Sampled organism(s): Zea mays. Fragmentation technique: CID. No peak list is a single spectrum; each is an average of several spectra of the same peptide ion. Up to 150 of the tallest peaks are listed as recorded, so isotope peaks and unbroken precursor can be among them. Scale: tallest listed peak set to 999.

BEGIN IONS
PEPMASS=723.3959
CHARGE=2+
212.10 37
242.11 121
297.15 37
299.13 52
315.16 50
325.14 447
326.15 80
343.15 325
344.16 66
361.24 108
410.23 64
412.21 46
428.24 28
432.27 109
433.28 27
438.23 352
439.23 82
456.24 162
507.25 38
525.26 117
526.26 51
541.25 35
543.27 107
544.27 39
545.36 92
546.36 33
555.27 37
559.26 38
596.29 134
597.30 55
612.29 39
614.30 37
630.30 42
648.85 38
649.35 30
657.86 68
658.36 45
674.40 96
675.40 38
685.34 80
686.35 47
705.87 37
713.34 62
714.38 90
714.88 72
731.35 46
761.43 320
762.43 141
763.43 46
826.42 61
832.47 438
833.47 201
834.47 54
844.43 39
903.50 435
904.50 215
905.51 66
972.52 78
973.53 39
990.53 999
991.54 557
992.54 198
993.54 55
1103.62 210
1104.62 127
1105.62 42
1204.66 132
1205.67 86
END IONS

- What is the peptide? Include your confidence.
  [Acetyl]-AQTLSAASELATLK
Estimated confidence: 99%

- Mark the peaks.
  990.53 y10; 991.54 y10 isotope; 325.14 b3-H2O; 832.47 y8; 903.50 y9; 438.23 b4-H2O; 343.15 b3; 761.43 y7; 904.50 y9 isotope; 1103.62 y11; 833.47 y8 isotope; 992.54 y10 2nd isotope; 456.24 b4; 762.43 y7 isotope; 596.29 b6-H2O; 1204.66 y12; 1104.62 y11 isotope; 242.11 b2; 525.26 b5-H2O; 432.27 y4; 361.24 y3; 543.27 b5; 674.40 y6; 545.36 y5; 714.38 parent-H2O++; 1205.67 y12 isotope; 439.23 b4-H2O isotope; 685.34 b7; 326.15 b3-H2O isotope; 972.52 y10-H2O; 714.88 parent-H2O++ isotope; 657.86 y13-H2O++; 344.16 b3 isotope; 905.51 y9 2nd isotope; 993.54 y10 3rd isotope; 597.30 b6-H2O isotope; 834.47 y8 2nd isotope; 526.26 b5-H2O isotope; 315.16 a3; 686.35 b7 isotope; 763.43 y7 2nd isotope; 658.36 y13-H2O++ isotope; 1105.62 y11 2nd isotope; 544.27 b5 isotope; 973.53 y10-H2O isotope; 675.40 y6 isotope; 614.30 b6; 546.36 y5 isotope; 428.24 a4; 433.28 y4 isotope

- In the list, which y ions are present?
  y3, y4, y5, y6, y7, y8, y9, y10, y11 and y12.